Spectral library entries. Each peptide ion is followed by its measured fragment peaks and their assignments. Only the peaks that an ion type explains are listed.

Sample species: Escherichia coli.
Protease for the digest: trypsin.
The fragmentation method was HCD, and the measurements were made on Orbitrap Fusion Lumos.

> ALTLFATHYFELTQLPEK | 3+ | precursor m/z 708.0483
157.134	34	a2
185.129	19	b2
187.145	9	int(LT-CO)
215.140	7	int(LT)
268.167	9	b3-H2O
286.177	14	b3
358.204	3	y6^2
373.210	32	y3
381.251	9	b4-H2O
399.262	3	b4
414.747	3	y7^2
486.294	9	y4
528.320	3	b5-H2O
583.308	5	b10^2
614.353	12	y5
638.823	4	b11-H2O^2
646.674	6	y16^3
647.829	11	b11^2
702.045	63	prec-H2O^3
702.865	8	y11^2
704.371	8	b12^2
715.401	25	y6
745.890	7	b13-H2O^2
753.388	10	y12^2
754.896	5	b13^2
788.907	22	y13^2
828.486	16	y7
853.436	4	y14-H2O^2
855.476	3	b8
862.441	73	y14^2
875.467	6	b15^2
918.983	33	y15^2
957.528	17	y8
960.501	6	y16-H2O^2
969.507	100	y16^2
1018.538	7	b9
1104.596	13	y9
1165.607	6	b10
1267.660	12	y10
1294.649	11	b11
1404.719	4	y11
Confidence: almost certain, 99%

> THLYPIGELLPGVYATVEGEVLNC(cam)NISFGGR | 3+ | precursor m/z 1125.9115
175.119	12	y1
254.151	10	int(PGV)
268.167	10	int(PIG)
289.163	25	y3
352.199	10	b3
436.232	19	y4
515.263	18	b4
523.264	56	y5
636.343	9	y6
695.892	11	b13^2
750.391	15	y7
863.467	9	b16^2
903.995	13	b17-H2O^2
910.422	25	y8
1024.465	67	y9
1024.548	21	b9
1070.555	10	b20^2
1071.056	16	b20^2 iso1
1120.046	10	y21^2
1137.552	59	y10
1137.632	100	b10
1236.617	19	y11
1365.661	8	y12
1390.772	16	b13
1422.682	33	y13
1427.230	8	b26^2
1427.732	21	b26^2 iso1
1551.725	28	y14
1624.879	8	b15
Confidence: almost certain, 99%